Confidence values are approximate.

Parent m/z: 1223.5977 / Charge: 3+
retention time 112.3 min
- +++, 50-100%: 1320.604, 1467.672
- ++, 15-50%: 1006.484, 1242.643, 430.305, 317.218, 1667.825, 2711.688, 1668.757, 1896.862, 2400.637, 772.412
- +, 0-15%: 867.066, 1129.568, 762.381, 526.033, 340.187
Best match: LLNHFFLEDIGTGDLTSQSIFGEQSC[Carbamidomethyl]EAEIVAK
Confidence in the match: highly likely, 90%
Alternative assignments: nothing close
Molecular formula: C162H250N40O55S; Monoisotopic mass: 3667.7716 Da; Intensity explained: 69%; Backbone bonds with an ion: 8 of 32; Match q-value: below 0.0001; Taxon: Bacillus subtilis; Measured neutral mass: 3667.771 Da; Residues whose order the peaks leave open: L1-F6, L7-D9, G11-I20, G22-Q24, S25-E29, V31-K33
Marked peaks: y3 +VAK = 317.218, y4 +I = 430.305, y9 = 1006.484, y12 +GEQ = 1320.604, y13 +F = 1467.672, b6 = 772.412, b9 +LED = 1129.568, b10 +I = 1242.643

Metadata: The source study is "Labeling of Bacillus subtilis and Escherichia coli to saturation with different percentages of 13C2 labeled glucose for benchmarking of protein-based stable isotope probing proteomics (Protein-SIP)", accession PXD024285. The study's record names Escherichia coli and Bacillus subtilis subsp. subtilis 6051-HGW. Experimental condition: strain: ATCC 6051; material: cells; medium: Bacillus minimal medium with glucose; treatment: glucose-2-13C labeling; dose: 0% 13C2 glucose (natural abundance). Enzyme used for proteolysis: trypsin. Fragmentation was carried out by HCD, with Q Exactive Plus as the instrument.